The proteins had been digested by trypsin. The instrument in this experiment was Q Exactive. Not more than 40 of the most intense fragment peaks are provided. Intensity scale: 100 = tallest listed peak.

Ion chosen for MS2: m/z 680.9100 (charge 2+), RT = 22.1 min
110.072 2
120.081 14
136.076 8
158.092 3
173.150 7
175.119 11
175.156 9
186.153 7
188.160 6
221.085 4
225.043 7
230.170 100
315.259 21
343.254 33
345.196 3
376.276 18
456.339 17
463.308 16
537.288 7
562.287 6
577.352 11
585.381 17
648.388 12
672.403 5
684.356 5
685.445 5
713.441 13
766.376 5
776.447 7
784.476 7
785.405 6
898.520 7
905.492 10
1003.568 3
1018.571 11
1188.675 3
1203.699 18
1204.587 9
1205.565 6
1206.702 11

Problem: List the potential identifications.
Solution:
  (tmt)-ILEQANSK(tmt), 99%

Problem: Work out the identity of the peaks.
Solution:
ion	m/z
whole tag	230.17
a1	315.26
b1	343.25
y1	376.28
b2	456.34
y2	463.31
y3	577.35
b3	585.38
y4	648.39
precursor-NH3++	672.40
a4	685.45
b4	713.44
y5	776.45
b5	784.48
b6	898.52
y6	905.49
y7	1018.57